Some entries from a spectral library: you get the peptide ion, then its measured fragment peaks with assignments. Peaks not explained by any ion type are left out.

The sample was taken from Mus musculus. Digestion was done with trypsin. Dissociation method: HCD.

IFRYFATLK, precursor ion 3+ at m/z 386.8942
101.108/3 immonium K
112.087/3 immonium R-NH3
120.081/67 immonium F
129.102/85 y1-H2O
130.086/100 y1-NH3
136.076/15 immonium Y
147.113/98 y1
233.165/9 a2
242.186/6 y2-H2O
243.171/3 y2-NH3
260.197/32 y2
302.150/3 internal FAT-H2O
320.160/2 internal FAT
361.244/11 y3
382.175/2 internal YFA
400.234/2 b3-NH3
414.272/4 y4-H2O
417.261/11 b3
432.282/10 y4
449.761/4 y7²⁺
467.240/8 internal FRY
514.291/6 y8-H2O²⁺
523.296/26 y8²⁺
538.276/4 internal RYFA
552.327/2 a4
579.348/2 y5
580.323/3 b4
614.309/15 internal FRYF
699.398/5 a5
727.395/3 b5
798.427/2 b6
871.483/41 a7
881.469/6 b7-H2O
899.477/14 b7
Probability: 0.99

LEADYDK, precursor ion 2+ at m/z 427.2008
102.055/25 immonium E
129.103/41 y1-H2O
130.087/28 y1-NH3
136.076/83 immonium Y
147.113/54 y1
159.077/4 internal AD-CO
173.092/4 internal EA-CO
183.077/7 internal EA-H2O
187.071/13 internal AD
201.087/1 internal EA
215.139/100 a2
243.134/28 b2
244.129/12 y2-H2O
245.114/6 y2-NH3
251.103/19 internal DY-CO
262.140/69 y2
279.098/20 internal DY
298.103/17 internal EAD-H2O
316.114/12 internal EAD
350.135/4 internal ADY
394.125/9 internal DYD
407.193/4 y3-H2O
425.203/57 y3
465.162/4 internal ADYD
522.219/1 y4-H2O
540.231/17 y4
611.267/52 y5
722.299/12 y6-H2O
740.310/25 y6
Probability: 0.99

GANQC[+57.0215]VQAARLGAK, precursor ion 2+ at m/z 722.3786
101.071/38 a2
129.066/61 b2
129.102/65 y1-H2O
130.086/41 y1-NH3
133.043/6 immonium C(cam)
147.113/42 y1
171.113/5 internal LG
186.087/8 internal AN
218.150/9 y2
225.098/9 b3-H2O
226.082/29 b3-NH3
228.135/7 internal VQ
243.109/84 b3
275.172/18 y3
353.158/6 b4-H2O
354.140/21 b4-NH3
371.167/27 b4
388.166/9 internal QC[+57.0215]V
388.256/11 y4
427.241/6 internal QAAR
514.171/8 b5-NH3
531.199/6 b5
544.357/24 y5
592.819/9 y11-NH3²⁺
615.393/43 y6
686.435/51 y7
797.468/23 y8-NH3
814.489/100 y8
896.536/10 y9-NH3
913.556/68 y9
1073.589/54 y10
Probability: 0.99

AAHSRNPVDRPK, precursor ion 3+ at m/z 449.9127
110.072/100 immonium H
112.087/5 immonium R-NH3
115.087/39 a2
129.102/23 y1-H2O
130.086/9 y1-NH3
143.082/15 b2
147.113/10 y1
169.134/7 internal PV-CO
181.108/8 internal AH-CO
197.129/3 internal PV
209.103/16 internal AH
212.103/3 internal NP
225.098/6 internal HS
226.155/6 y2-H2O
244.140/6 internal SR
244.166/22 y2
254.161/3 internal RP
262.130/9 b3-H2O
262.141/3 b5²⁺
272.135/5 internal DR
280.141/9 b3
319.162/10 b6²⁺
356.211/7 y6²⁺
358.184/6 internal SRN
367.688/3 b7²⁺
381.199/4 internal HSR
382.256/3 y3-H2O
383.241/5 y3-NH3
400.266/23 y3
402.555/50 y10³⁺
426.233/10 y11³⁺
468.257/3 internal PVDR
491.284/3 y8²⁺
491.784/4 y8²⁺ 13C
495.242/7 internal HSRN
498.267/6 y4-NH3
515.294/29 y4
523.273/3 b5
525.794/4 y9-H2O²⁺
526.284/12 y9-NH3²⁺
534.799/54 y9²⁺
594.323/4 y10-H2O²⁺
594.817/12 y10-NH3²⁺
603.328/34 y10²⁺
614.363/9 y5
620.290/3 b6-NH3
637.317/9 b6
638.847/6 y11²⁺
694.389/4 y6-NH3
711.415/19 y6
808.428/4 y7-NH3
825.457/10 y7
Probability: 0.99

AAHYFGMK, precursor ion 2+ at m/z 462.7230
101.108/3 immonium K
104.053/28 immonium M
110.072/100 immonium H
115.087/18 a2
120.081/24 immonium F
129.102/99 y1-H2O
130.086/59 y1-NH3
136.076/48 immonium Y
143.082/7 b2
147.113/54 y1
181.109/4 internal AH-CO
209.103/14 internal AH
262.130/18 b3-H2O
273.134/20 internal HY-CO
278.153/10 y2
280.140/36 b3
283.144/9 internal YF-CO
301.129/22 internal HY
311.138/6 internal YF
335.175/21 y3
368.160/23 internal YFG
372.167/5 internal AHY
391.686/21 y6²⁺
415.209/5 a4
427.205/5 y7²⁺
443.204/6 b4
448.199/3 internal HYF
482.243/20 y4
505.219/10 internal HYFG
619.298/4 a6
645.306/28 y5
647.294/9 b6
782.366/5 y6
Probability: 0.99